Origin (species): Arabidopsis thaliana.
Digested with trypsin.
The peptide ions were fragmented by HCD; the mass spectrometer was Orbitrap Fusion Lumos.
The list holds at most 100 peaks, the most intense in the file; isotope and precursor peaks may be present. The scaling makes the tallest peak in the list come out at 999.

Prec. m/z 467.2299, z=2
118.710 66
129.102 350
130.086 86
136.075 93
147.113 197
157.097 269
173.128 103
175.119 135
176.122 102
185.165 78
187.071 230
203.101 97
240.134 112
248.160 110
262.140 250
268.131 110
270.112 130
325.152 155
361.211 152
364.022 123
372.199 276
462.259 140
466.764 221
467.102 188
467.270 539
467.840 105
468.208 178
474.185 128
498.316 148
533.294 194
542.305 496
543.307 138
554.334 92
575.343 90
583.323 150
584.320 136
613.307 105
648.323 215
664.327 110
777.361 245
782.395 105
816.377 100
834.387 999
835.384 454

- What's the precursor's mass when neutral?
  That works out to 932.445 Da: (m/z − 1.00728) × 2.

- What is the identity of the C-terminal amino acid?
  Lysine, symbol K.

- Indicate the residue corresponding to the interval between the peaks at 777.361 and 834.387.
  That is a gap of 57.026, so it matches glycine (G) (residue mass 57.021).

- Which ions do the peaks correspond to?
  y1+ = 147.113; y2+ = 262.140; y3+ = 361.211; y4+ = 462.259; y5+ = 533.294; y6+ = 648.323; y7+ = 777.361; y8+ = 834.387; b2+ = 157.097; y1-NH3+ = 130.086; y8-H2O+ = 816.377; b3-H2O+ = 268.131; a2+ = 129.102; int. GE = 187.071; y8+ iso1 = 835.384

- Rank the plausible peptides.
  VGEDATVDK [99%]

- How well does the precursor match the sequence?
  m/z (calc) = 467.2298; error = +0.2 ppm.

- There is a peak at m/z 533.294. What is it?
  m/z 533.294 is labelled y5+, which refers to the last 5 residues (ATVDK), charge 1+.